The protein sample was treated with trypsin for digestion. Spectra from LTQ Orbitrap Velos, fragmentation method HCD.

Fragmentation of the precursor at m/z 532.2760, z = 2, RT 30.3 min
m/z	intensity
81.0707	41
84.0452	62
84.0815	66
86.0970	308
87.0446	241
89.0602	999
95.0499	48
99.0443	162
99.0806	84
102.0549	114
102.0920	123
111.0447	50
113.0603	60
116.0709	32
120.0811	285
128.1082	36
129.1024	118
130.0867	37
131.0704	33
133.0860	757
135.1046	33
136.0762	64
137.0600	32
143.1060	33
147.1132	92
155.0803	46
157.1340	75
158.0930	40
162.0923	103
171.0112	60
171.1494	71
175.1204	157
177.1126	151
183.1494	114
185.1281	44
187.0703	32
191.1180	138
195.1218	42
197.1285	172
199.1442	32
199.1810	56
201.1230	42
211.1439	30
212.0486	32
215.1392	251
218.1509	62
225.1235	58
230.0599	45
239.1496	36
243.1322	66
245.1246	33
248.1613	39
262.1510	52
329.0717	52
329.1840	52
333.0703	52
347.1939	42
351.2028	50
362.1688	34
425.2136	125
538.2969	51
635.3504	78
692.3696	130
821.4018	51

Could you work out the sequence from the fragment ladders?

A neutral mass of 1062.537 Da follows from the precursor at m/z 532.2760 with charge 2+.

The y ions, taken from the C-terminus, build up from water plus a proton (19.018):
y1 175.1204: +156.1026 = R
y2 262.1510: +87.0306 = S
y3 425.2136: +163.0626 = Y
y4 538.2969: +113.0833 = L/I
y5 635.3504: +97.0535 = P
y6 692.3696: +57.0192 = G
y7 821.4018: +129.0322 = E
Gap between the last y ion and the whole peptide (MH+): 242.14 = a mass that would fit E + L/I, or K + N

These steps get as far as [242.14]EGPLYSR, leaving the gaps open. L stands for leucine or isoleucine, which have the same mass.

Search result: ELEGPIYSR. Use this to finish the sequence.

242.14: EL, 242.127 by calculation
Peptide mass: 1062.535 Da (calculated).

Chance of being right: 0.99
Annotated peaks:
ion	m/z
y1	175.1204
y2	262.1510
y3	425.2136
y4	538.2969
y5	635.3504
y6	692.3696
y7	821.4018
b2	243.1322
y1-NH3	158.0930
y2-NH3	245.1246
b2-H2O	225.1235
a1	102.0549
a2	215.1392
imm. E-H2O	84.0452
imm. L/I	86.0970
imm. Y	136.0762